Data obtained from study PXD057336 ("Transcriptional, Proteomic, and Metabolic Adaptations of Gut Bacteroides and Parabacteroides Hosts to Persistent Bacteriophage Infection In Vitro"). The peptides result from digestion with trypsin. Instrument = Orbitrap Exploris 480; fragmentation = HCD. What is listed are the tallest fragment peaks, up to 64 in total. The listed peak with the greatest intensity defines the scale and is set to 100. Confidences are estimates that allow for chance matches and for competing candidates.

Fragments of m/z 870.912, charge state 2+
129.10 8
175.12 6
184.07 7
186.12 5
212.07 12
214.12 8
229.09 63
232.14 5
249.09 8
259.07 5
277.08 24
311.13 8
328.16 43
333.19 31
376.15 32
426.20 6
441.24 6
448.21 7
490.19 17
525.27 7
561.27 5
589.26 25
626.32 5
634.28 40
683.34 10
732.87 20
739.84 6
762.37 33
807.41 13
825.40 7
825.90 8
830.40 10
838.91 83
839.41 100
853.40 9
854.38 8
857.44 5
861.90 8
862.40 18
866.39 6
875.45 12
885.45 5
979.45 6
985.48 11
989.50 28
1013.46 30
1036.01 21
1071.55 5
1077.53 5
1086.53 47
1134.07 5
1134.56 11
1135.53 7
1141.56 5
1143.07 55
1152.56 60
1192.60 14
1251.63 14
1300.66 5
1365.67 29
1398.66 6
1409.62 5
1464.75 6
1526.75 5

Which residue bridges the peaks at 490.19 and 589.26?
Observed difference: 99.07. Matching residue: valine (V). Residue mass: 99.07.

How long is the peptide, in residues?
Residues: 15.

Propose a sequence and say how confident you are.
M(ox)EVNVYNIKGEDTGR [near certain, 99%]

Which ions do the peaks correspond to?
y1	175.12
y2	232.14
y3	333.19
y4	448.21
y6	634.28
y7	762.37
y8	875.45
y9	989.50
y10	1152.56
y11	1251.63
y11^2	626.32
y12	1365.67
y12^2	683.34
y13	1464.75
y13^2	732.87
b2	277.08
b3	376.15
b4	490.19
b5	589.26
b8	979.45
y8-H2O	857.44
y10-H2O	1134.56
y10-NH3	1135.53
b2-H2O	259.07
b4-CH4SO	426.20
b5-CH4SO	525.27
a2	249.09
a5	561.27
parent-CH4SO^2	838.91
parent-H2O^2	861.90
parent-NH3^2	862.40
KG internal	186.12
VN internal	214.12
parent-CH4SO^2 iso1	839.41

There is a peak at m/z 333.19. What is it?
m/z 333.19 corresponds to y3, i.e. the last 3 residues (TGR), charge 1+.

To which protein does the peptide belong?
Large ribosomal subunit protein uL4 (rplD, Q8A477, Bacteroides thetaiotaomicron), residues 1 to 15; the same sequence is also encoded elsewhere (other genes: 2).